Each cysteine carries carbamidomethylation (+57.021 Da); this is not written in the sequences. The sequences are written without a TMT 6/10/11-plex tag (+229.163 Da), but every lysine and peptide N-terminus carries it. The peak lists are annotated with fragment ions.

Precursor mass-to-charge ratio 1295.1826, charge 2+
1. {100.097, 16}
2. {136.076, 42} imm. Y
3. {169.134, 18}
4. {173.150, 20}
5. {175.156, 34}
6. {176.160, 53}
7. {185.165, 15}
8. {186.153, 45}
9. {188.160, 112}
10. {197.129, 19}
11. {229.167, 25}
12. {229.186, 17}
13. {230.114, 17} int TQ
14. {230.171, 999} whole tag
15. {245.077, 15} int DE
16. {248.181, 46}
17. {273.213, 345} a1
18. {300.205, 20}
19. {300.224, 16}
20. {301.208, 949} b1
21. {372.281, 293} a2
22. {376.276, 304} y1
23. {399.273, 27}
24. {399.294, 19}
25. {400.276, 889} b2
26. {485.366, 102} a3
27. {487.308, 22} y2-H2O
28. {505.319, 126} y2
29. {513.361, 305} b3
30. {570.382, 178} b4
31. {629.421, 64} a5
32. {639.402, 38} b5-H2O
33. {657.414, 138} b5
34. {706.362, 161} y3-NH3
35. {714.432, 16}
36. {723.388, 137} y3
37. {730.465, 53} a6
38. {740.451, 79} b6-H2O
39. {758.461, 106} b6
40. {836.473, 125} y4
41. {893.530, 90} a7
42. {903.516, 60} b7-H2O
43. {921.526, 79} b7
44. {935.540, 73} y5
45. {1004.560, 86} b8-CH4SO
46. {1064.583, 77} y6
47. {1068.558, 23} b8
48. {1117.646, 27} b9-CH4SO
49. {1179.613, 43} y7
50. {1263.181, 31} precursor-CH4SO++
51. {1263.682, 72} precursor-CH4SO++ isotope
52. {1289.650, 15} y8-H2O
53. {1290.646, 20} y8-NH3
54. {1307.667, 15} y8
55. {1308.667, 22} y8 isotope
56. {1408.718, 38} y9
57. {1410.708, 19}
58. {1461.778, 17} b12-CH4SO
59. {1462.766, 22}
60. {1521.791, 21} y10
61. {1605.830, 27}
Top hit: AVIGSTYM[+15.9949]LTQDEVLW[+31.9898]EK
Confidence: 0.90
Modified residues: oxidation on M8 and dioxidation on W16
Formula: C110[13C]8H187N23[15N]2O37S
Theoretical neutral mass: 2588.3450 Da
Error: +2.2 ppm
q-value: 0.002
Protein: Major vault protein (Mvp, Q9EQK5)
Residues: 400-417
Organism: Mus musculus

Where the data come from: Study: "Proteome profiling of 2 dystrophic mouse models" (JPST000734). Taxon: Mus musculus. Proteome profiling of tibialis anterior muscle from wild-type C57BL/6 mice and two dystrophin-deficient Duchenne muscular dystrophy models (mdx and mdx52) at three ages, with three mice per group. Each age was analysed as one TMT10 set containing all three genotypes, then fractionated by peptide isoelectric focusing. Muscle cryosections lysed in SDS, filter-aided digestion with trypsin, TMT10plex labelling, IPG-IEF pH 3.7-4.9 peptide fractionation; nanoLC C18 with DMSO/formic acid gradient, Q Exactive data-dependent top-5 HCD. Protease: trypsin. Instrument and fragmentation method: Q Exactive, HCD.